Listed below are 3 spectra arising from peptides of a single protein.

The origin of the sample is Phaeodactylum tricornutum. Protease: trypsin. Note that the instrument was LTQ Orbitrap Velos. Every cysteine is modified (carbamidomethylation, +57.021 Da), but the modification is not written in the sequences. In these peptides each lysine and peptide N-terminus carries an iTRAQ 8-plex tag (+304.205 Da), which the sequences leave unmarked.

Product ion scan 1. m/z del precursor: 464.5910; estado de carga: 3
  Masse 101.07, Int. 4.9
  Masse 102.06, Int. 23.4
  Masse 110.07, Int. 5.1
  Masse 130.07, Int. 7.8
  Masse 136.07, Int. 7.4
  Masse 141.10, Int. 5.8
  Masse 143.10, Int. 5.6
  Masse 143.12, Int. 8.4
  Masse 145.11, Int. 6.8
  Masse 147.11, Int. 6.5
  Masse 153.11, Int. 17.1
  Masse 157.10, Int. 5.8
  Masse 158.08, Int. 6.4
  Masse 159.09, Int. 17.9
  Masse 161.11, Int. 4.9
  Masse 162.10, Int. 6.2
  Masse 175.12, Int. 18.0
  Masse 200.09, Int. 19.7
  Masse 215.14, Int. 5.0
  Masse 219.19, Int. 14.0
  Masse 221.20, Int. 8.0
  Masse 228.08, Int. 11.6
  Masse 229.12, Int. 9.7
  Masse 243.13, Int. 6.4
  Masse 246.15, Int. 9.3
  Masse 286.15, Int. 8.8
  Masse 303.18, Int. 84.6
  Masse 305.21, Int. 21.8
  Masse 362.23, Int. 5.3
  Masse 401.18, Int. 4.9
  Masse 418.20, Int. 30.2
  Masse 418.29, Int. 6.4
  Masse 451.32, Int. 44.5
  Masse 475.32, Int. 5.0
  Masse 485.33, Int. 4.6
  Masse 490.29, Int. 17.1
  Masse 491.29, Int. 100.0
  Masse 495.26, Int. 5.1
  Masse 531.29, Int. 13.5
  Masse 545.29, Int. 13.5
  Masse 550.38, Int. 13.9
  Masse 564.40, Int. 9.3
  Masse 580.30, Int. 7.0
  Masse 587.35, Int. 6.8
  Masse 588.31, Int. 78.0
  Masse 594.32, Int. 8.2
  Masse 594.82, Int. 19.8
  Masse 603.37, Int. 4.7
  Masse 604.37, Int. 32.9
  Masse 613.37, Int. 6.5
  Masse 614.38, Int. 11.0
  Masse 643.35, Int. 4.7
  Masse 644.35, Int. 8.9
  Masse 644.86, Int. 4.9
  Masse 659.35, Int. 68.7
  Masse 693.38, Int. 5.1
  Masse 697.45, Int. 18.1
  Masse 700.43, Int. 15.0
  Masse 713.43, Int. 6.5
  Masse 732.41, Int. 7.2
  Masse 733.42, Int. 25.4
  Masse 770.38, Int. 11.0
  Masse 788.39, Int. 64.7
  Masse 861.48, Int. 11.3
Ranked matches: {"WIEAGLDQR": "confident"}
Assignments: b1 491.29; y2 303.18; y5 588.31; y6 659.35; y7 788.39; b2 604.37; y3 418.20; b3 733.42; imm E 102.06; y1 175.12; imm W 159.09; y4 531.29; b5 861.48; y7-H2O 770.38; y2-NH3 286.15; int IE 243.13; int IE-CO 215.14; y3-NH3 401.18; imm Q 101.07

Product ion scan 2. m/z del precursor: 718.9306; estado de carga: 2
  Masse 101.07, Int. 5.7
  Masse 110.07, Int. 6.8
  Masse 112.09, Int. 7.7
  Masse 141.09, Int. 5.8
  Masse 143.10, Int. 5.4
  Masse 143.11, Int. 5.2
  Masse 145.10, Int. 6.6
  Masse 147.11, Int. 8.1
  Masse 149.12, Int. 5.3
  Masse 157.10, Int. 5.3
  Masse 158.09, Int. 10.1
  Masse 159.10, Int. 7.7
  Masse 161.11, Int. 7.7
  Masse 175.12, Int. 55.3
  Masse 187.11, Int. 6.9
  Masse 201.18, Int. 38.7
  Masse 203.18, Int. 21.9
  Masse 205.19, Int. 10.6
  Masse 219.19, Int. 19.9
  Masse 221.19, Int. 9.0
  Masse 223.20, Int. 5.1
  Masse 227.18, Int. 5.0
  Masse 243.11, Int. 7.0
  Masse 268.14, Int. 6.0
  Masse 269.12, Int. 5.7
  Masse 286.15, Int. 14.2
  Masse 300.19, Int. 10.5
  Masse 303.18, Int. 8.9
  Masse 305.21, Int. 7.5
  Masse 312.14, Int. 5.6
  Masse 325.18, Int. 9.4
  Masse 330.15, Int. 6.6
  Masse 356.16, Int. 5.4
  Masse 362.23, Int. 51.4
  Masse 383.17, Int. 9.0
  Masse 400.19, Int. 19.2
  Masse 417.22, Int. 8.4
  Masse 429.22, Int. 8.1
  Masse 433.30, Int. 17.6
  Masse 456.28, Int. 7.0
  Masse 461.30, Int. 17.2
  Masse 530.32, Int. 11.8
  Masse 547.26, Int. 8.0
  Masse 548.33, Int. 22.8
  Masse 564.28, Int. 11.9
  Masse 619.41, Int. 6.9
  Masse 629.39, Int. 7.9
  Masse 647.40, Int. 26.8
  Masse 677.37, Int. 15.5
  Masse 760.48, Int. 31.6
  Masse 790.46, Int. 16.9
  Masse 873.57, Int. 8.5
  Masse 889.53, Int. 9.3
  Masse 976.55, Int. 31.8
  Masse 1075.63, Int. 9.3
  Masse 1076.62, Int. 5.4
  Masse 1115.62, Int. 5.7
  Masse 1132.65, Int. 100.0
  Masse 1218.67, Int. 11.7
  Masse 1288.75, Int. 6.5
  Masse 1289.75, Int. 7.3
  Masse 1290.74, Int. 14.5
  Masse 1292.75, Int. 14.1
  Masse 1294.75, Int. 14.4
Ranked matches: {"GVSVLLFNQR": "confident"}
Assignments: y1 175.12; b1 362.23; y8 976.55; b5 760.48; b4 647.40; b3 548.33; y3-NH3 400.19; a2 433.30; b2 461.30; y6 790.46; y5 677.37; y2-NH3 286.15; y4 564.28; b3-H2O 530.32; int SVL 300.19; y1-NH3 158.09; y9 1075.63; y7 889.53; y2 303.18; b6 873.57; y3 417.22; y4-NH3 547.26; b4-H2O 629.39; imm R-NH3 112.09; intact tag 305.21; int NQ 243.11; int VS 187.11; a4 619.41; imm Q 101.07; int LL 227.18

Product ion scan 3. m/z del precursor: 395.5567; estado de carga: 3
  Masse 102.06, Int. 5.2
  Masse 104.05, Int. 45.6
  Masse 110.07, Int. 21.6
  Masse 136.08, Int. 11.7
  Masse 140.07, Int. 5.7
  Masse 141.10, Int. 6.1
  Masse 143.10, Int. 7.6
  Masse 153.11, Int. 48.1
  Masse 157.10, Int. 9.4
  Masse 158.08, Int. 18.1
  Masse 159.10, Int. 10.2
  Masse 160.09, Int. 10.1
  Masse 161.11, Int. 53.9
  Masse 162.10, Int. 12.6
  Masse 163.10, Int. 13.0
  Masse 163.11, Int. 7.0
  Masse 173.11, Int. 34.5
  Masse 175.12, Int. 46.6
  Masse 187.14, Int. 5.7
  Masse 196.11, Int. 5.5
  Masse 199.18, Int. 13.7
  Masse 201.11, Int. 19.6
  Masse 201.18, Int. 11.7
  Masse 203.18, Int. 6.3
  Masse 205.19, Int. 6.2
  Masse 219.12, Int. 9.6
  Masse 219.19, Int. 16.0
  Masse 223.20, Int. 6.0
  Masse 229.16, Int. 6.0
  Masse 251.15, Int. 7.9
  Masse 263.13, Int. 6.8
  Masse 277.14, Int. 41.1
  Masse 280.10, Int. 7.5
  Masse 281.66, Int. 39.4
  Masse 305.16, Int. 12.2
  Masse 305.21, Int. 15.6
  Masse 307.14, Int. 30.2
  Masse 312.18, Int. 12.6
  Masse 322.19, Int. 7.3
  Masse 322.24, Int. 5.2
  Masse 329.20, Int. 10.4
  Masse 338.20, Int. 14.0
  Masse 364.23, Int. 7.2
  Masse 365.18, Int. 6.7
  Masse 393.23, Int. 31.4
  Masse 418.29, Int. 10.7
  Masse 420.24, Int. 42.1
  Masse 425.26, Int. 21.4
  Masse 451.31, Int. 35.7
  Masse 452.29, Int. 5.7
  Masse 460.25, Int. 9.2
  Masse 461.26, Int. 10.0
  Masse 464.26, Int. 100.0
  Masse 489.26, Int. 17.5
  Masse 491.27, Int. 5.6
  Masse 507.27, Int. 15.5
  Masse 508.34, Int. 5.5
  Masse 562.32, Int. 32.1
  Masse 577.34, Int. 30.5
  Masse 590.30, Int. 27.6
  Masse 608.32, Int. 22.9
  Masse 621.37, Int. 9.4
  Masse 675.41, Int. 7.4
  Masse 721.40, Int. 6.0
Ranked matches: {"DSTLAAFR": "confident"}
Assignments: y4 464.26; y1 175.12; b1 420.24; y3 393.23; y5 577.34; b3-H2O 590.30; b3 608.32; b2-H2O 489.26; b2 507.27; y2-NH3 305.16; y2 322.19; b4 721.40

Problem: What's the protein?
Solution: RNA helicase (PHATRDRAFT_27821, B7G0R3).

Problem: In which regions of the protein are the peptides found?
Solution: WIEAGLDQR (139-147), DSTLAAFR (475-482), GVSVLLFNQR (533-542).

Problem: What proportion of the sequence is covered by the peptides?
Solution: 27/822 residues (3%).